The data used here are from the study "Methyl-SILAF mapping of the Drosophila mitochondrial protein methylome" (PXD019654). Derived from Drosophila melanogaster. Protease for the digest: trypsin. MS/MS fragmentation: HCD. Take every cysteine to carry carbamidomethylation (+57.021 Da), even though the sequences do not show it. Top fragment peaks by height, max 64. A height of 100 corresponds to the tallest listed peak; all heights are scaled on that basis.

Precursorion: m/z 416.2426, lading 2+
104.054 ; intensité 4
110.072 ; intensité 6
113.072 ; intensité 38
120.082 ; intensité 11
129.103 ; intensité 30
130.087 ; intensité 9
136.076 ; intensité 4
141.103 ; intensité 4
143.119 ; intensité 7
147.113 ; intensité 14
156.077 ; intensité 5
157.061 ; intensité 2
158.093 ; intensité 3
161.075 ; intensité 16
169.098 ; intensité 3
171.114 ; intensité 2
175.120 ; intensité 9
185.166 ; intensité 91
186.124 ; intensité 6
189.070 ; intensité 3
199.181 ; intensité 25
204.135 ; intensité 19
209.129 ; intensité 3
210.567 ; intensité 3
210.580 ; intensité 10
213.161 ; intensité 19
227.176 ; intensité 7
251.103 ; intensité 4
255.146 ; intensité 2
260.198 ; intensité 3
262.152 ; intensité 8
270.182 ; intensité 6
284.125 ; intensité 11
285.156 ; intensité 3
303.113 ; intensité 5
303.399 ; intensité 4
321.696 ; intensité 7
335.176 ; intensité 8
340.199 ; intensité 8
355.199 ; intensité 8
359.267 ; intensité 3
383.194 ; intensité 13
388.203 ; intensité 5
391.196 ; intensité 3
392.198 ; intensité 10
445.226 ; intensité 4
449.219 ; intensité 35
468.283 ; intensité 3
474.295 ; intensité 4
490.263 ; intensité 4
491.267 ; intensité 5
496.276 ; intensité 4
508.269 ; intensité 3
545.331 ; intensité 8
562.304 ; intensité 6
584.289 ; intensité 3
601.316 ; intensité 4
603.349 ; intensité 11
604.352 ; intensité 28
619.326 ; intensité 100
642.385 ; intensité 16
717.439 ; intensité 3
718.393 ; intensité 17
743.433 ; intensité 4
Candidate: LVGIGGMGK
Confidence: confident, 99%
Modifications: none
Backbone bonds with an ion: 8 of 8
Protein: Cytochrome c oxidase subunit 7A, mitochondrial (COX7A, Q9VHS2)
Protein positions: 70-78
Neutral mass: 830.471 Da
Cleavage: one end was not made by the enzyme
Interpreted peaks: {"imm(M)": 104.054, "y_1-H2O": 129.103, "y_1-NH3": 130.087, "internal GI-CO": 143.119, "y_1": 147.113, "internal GM-CO": 161.075, "internal GI": 171.114, "a_2": 185.166, "y_2-H2O": 186.124, "internal GM": 189.070, "y_2": 204.135, "b_2": 213.161, "b_3": 270.182, "internal GIGG": 285.156, "internal GGMG": 303.113, "y_3": 335.176, "y_4": 392.198, "y_5": 449.219, "y_6": 562.304, "y_7": 619.326, "y_8": 718.393}